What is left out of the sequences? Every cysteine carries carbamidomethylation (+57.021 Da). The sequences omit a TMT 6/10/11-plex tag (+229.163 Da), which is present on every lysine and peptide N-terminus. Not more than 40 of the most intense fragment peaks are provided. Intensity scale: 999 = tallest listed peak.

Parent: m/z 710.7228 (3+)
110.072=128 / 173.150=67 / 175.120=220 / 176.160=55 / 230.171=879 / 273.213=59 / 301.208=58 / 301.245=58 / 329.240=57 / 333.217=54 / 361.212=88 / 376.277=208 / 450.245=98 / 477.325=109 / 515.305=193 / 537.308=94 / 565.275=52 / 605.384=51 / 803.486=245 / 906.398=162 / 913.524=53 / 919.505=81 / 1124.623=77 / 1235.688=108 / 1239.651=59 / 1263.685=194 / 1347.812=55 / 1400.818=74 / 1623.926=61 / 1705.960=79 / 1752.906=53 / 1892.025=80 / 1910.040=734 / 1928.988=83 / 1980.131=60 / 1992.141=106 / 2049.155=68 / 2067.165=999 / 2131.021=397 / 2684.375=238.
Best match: MM[Oxidation]FEKGEPTQTK
Confidence in the match: high
Not ruled out: none in contention
Formula: C85[13C]12H159N18[15N]3O27S2; Theoretical neutral mass: 2129.1469 Da; Cleavages seen: 5 of 11; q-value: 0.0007; Organism: Homo sapiens; Order not fixed by the main ion series: M2-E7, P8-T9
Identified fragments: 230.171 is cleaved tag | 803.486 is y(5) | 376.277 is y(1) | 1263.685 is b(7)-CH4SO | 477.325 is y(2) | 361.212 is b(1) | 1705.960 is y(11)-CH4SO | 333.217 is a(1) | 605.384 is y(3)

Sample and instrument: Sample origin: Homo sapiens. The sample: strain: iPSC line with NKX2-1 GFP and SFTPC tdTomato reporters; material: iPSC-derived alveolar epithelial type 2 cells; genotype: doxycycline-inducible KRAS G12D in AAVS1; extract: whole proteome; tmt mix: doxycycline vs vehicle. Digestion was done with trypsin. Instrument: Q Exactive HF-X. The software merged each recognised isotope cluster into one peak at charge 1.